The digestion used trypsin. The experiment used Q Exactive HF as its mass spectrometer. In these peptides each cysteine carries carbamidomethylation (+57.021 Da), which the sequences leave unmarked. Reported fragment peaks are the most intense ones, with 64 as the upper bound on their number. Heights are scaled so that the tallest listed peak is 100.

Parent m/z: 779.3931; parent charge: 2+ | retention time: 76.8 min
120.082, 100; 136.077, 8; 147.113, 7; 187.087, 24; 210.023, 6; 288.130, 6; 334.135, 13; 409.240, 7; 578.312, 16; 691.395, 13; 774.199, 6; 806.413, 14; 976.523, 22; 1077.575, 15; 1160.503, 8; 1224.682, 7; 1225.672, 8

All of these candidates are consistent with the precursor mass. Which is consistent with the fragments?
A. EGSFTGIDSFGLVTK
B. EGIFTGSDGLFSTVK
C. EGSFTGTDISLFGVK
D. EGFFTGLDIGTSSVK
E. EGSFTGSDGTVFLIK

Answer: D, EGFFTGLDIGTSSVK.

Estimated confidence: very high, 99%
Peak assignments:
immonium F 120.08
y1 147.11
b3 334.14
y6 578.31
y7 691.40
y8 806.41
y10 976.52
y11 1077.58